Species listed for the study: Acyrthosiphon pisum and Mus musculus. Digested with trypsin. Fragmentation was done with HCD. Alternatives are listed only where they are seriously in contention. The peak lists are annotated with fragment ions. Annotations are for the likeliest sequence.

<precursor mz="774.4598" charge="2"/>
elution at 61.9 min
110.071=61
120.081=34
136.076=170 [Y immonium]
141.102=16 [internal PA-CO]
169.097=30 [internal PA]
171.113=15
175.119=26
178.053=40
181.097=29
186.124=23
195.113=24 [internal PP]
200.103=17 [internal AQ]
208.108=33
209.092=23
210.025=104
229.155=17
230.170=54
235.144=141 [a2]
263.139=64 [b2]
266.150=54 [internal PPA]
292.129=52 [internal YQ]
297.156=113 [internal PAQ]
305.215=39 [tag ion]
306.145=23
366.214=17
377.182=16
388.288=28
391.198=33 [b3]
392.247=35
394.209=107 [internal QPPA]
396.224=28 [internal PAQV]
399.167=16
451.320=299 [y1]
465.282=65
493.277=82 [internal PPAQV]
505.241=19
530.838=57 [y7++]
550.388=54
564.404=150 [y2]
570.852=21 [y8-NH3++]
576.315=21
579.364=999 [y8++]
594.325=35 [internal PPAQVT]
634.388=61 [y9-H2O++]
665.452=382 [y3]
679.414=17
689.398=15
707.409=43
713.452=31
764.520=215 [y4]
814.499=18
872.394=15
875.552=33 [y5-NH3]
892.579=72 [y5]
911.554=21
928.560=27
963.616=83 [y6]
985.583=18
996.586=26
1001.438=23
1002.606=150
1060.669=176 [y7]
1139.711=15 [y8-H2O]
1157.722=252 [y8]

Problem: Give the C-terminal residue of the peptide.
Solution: Lysine, written K.

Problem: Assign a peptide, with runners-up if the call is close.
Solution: {"VYQPPAQVTLK(tmtpro)": 0.99}